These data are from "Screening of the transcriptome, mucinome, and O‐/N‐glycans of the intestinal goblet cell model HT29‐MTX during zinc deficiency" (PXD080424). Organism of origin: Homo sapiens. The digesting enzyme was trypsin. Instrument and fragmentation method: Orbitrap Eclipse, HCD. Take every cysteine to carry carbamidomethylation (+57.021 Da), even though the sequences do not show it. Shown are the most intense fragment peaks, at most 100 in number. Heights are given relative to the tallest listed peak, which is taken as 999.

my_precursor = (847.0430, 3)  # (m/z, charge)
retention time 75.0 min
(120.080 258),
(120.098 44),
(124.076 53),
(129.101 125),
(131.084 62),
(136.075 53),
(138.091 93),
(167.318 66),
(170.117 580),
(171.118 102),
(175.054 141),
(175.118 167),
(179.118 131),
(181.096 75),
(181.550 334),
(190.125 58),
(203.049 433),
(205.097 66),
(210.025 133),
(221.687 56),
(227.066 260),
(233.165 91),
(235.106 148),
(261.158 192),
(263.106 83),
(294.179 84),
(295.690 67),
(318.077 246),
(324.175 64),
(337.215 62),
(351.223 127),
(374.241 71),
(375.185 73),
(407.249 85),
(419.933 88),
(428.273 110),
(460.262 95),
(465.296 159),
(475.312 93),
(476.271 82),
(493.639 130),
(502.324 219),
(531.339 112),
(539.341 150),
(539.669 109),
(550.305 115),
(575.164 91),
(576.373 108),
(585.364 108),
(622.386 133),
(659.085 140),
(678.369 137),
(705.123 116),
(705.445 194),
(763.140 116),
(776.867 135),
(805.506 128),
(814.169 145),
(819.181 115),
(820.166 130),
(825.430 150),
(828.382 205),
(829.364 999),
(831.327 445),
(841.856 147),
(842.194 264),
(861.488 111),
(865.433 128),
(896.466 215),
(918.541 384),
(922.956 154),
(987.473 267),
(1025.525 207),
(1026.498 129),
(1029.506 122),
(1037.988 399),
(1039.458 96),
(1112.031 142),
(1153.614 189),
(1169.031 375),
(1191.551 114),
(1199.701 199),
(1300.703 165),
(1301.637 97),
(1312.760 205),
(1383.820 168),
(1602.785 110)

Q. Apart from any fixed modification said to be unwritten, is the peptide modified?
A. Reportable modification: yes; acetylation on the N-terminus.

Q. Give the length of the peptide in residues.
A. Peptide length = 20 residues.

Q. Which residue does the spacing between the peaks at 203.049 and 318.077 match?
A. Between the peaks lies a gap of 115.028, matching aspartate (D), for which the residue mass is 115.027.

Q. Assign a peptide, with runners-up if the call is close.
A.
#1 [Acetyl]-CDFTEDQTAEFKEAFQLFDR [firm, 99%]

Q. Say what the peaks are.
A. 120.080 -> imm(F), 175.054 -> a1, 175.118 -> y1, 203.049 -> b1, 318.077 -> b2, 550.305 -> y4, 678.369 -> y5, 825.430 -> y6, 865.433 -> y14++, 896.466 -> y7, 922.956 -> y15++, 987.473 -> y16++, 1025.525 -> y8, 1037.988 -> y17++, 1153.614 -> y9, 1169.031 -> y19++

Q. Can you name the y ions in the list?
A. y1, y4, y5, y6, y7, y8, y9, y14, y15, y16, y17 and y19.

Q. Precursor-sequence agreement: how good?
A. The expected m/z is 847.0409, making the error +2.5 ppm.